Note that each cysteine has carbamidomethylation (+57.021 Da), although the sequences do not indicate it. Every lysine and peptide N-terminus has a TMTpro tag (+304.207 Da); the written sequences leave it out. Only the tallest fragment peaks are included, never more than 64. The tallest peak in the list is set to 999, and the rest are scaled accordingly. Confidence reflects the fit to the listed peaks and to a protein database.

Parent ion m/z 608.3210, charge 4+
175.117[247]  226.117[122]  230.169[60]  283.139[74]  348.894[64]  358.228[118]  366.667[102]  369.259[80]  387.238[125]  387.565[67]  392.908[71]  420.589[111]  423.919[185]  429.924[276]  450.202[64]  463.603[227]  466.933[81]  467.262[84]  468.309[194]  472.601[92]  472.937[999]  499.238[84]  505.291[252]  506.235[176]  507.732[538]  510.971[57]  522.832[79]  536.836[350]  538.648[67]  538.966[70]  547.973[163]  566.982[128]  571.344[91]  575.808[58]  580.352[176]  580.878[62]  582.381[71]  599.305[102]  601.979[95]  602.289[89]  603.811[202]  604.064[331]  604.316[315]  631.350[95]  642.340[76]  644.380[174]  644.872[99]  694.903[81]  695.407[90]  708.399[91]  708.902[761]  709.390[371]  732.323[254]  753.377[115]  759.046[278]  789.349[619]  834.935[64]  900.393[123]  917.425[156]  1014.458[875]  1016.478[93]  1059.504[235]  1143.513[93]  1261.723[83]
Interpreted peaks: 175.117 y1; 506.235 y4; 732.323 y6; 366.667 y6^2; 789.349 y7; 1014.458 y9; 507.732 y9^2; 369.259 b1^2; 468.309 b3^2; 536.836 b4^2; 358.228 b4^3; 580.352 b5^2; 387.238 b5^3; 644.380 b6^2; 429.924 b6^3; 708.902 b7^2; 472.937 b7^3; 505.291 b8^3; 547.973 b9^3; 566.982 b10^3; 642.340 b12^3; 450.202 y8-H2O^2; 571.344 b5-H2O^2; 603.811 prec-H2O^4; 604.064 prec-NH3^4; 226.117 int PQ; 283.139 int PQG; 604.316 prec-NH3^4 M+1
Assignment: KPTHSQEPQGPEAMER (almost certain, 99%)
Calculated mass: 2429.2618 Da
Protein match: DNA-directed RNA polymerase I subunit RPA1 (POLR1A, O95602)
Location: 1485-1500
Measured neutral mass: 2429.255 Da
Stretches of unproven order: P2-T3, P11-E12, A13-E15

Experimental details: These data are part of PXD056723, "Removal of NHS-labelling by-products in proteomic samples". The study covers Homo sapiens and Bos taurus. Conditions of this sample: strain: Expi293; material: cell line tryptic peptides; treatment: Tris quench. The protease here was trypsin. The instrument in this experiment was Orbitrap Ascend; ions were fragmented by HCD.